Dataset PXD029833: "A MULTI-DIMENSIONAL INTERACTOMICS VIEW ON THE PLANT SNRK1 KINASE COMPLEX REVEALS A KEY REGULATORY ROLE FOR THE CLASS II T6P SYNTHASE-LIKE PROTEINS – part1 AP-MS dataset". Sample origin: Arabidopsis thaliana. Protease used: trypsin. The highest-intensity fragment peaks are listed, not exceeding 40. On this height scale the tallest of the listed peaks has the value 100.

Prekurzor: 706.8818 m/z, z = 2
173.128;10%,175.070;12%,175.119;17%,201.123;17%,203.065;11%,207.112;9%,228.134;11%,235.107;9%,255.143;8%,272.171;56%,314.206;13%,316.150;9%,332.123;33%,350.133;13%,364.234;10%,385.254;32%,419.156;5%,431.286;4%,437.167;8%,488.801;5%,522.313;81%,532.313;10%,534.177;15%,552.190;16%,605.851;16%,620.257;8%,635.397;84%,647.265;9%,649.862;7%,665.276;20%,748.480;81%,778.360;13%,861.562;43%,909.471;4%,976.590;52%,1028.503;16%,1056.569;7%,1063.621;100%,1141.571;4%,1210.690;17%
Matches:
1. DSFSDLLLHLPR: 0.99
Mods: none
Formula: C64H101N17O19
Monoisotopic mass: 1411.7460 Da
Precursor mass error: +2.2 ppm
Matched intensity: 91%
Bond coverage: 10 of 11
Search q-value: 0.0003
Residues the ladder does not order: D1-S2
Peak annotations:
175.119 → y1+ +R
272.171 → y2+ +P
385.254 → y3+ +L
522.313 → y4+ +H
635.397 → y5+ +L
748.480 → y6+ +L
861.562 → y7+ +L
431.286 → y7++
976.590 → y8+ +D
488.801 → y8++
1063.621 → y9+ +S
532.313 → y9++
1210.690 → y10+ +F
605.851 → y10++
203.065 → b2+ +DS
350.133 → b3+ +F
437.167 → b4+ +S
552.190 → b5+ +D
665.276 → b6+ +L
778.360 → b7+ +L
1028.503 → b9+ +LH
255.143 → y2-NH3+
332.123 → b3-H2O+
419.156 → b4-H2O+
534.177 → b5-H2O+
647.265 → b6-H2O+
175.070 → a2+
207.112 → internal SF-CO
235.107 → internal SF
316.150 → internal SDL
364.234 → internal LLH